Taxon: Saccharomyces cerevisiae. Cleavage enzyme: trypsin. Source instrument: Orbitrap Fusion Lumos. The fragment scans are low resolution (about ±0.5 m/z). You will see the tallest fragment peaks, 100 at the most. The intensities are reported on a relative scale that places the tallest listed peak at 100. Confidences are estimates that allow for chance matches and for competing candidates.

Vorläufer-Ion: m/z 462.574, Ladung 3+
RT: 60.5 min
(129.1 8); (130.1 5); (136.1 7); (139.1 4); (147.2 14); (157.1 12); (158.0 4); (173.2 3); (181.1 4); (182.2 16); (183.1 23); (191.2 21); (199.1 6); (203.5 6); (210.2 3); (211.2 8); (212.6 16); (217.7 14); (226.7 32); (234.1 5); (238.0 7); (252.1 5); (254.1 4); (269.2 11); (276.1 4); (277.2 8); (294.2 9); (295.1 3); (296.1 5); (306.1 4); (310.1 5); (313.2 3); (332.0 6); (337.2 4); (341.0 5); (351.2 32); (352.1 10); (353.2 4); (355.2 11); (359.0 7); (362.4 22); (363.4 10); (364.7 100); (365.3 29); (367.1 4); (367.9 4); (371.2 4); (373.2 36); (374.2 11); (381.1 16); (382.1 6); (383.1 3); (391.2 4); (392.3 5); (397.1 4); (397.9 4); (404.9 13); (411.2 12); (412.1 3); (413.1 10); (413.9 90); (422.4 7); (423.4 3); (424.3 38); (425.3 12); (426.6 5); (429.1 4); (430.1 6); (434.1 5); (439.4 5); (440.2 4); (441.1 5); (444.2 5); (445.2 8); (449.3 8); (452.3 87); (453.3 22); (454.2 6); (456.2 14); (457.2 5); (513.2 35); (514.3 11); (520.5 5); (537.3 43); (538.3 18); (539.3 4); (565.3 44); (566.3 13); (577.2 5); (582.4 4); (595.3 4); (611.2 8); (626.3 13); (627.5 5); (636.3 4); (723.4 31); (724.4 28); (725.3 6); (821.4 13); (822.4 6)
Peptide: RHSAIPLGT(+79.97)PEK - confident
PTMs: phosphorylation on T9 | Calculated mass: 1384.6864 Da | Backbone bonds with an ion: 7 of 11 | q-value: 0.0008 | Source protein: Eisosome protein SEG1 (SEG1, Q04279) | Protein positions: 667-678 | Order taken from the database: R1-H2, P6-L7, G8-T9, P10-E11
Fragment ions: {"147.2": "y1", "373.2": "y3", "611.2": "y5", "821.4": "y7", "411.2": "y7 2+", "294.2": "b2", "381.1": "b3", "191.2": "b3 2+", "452.3": "b4", "226.7": "b4 2+", "565.3": "b5", "413.9": "b11 3+", "355.2": "y3-H2O", "456.2": "y4-H3PO4", "513.2": "y5-H3PO4", "723.4": "y7-H3PO4", "277.2": "b2-NH3", "424.3": "a4", "374.2": "y3 isotope", "453.3": "b4 isotope", "457.2": "y4-H3PO4 isotope", "514.3": "y5-H3PO4 isotope", "566.3": "b5 isotope", "822.4": "y7 isotope"}